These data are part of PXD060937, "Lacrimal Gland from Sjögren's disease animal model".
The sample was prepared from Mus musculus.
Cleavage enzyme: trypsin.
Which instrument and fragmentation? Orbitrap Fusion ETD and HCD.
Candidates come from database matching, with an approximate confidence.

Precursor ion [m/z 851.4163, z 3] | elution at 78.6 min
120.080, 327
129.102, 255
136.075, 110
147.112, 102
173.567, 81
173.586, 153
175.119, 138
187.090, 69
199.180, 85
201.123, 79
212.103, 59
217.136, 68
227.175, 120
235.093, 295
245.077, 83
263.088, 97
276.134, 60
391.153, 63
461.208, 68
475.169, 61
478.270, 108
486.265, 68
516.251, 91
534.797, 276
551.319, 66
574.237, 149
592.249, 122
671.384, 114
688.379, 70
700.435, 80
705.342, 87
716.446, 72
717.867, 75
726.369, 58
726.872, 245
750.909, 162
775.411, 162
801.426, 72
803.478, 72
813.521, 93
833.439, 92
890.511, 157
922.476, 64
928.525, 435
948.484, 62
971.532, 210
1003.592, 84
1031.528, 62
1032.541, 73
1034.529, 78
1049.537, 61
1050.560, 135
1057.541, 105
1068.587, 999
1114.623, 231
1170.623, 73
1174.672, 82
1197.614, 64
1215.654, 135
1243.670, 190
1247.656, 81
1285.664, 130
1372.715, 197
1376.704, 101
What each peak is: 147.112 y1 +K, 551.319 y5, 688.379 y6 +H, 775.411 y7 +S, 971.532 y9 +PV, 486.265 y9 2+, 1068.587 y10 +P, 534.797 y10 2+, 1215.654 y11 +F, 263.088 b2 +C[Methylthio]L, 129.102 y1-H2O, 245.077 b2-H2O, 235.093 a2, 120.080 immonium F
First choice: C[Methylthio]LQSGVLFQDEAFPPVSHSLGFK
Assignment confidence: 90%
Modifications: methylthio (MMTS) blocking on C1
Theoretical neutral mass: 2551.2240 Da
Explained intensity: 37%
Cleavages seen: 8 of 22
Protein's organism: Mus musculus
Observed mass: 2551.227 Da
Order not shown by the fragments: C1-L2, Q3-A12, P15-V16, S19-F22